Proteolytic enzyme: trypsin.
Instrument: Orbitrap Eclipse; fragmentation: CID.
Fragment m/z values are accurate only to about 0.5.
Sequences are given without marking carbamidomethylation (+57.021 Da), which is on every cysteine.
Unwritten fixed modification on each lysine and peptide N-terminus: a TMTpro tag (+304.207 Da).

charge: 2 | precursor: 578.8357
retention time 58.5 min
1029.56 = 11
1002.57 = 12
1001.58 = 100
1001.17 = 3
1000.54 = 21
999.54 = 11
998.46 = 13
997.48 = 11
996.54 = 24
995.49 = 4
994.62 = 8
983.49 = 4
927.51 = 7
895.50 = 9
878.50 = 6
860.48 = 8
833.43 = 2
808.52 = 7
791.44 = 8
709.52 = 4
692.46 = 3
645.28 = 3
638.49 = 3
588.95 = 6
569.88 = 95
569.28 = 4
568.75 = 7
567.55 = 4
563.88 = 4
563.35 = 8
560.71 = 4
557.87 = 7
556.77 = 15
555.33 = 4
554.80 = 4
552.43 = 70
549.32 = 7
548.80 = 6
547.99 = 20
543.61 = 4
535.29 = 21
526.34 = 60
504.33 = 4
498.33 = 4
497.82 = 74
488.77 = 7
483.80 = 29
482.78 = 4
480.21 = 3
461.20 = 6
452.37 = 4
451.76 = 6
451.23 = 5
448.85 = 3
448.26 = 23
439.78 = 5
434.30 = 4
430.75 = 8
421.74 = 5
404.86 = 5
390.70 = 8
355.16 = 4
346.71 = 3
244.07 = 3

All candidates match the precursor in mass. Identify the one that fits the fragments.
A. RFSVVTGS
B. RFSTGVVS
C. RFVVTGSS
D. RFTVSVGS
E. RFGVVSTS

RFTVSVGS, listed as D. b and y ions matched: 5 for A, 3 for B, 4 for C, 10 for D and 3 for E.

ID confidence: 99%
Fragment ions: y3-H2O 244.07, y5 448.26, b1 461.20, b6²⁺ 497.82, b7²⁺ 526.34, y6 549.32, prec-H2O²⁺ 569.88, b3-NH3 692.46, b3 709.52, b4-NH3 791.44, b4 808.52, b5-NH3 878.50, b5 895.50, b6 994.62, b6 iso1 995.49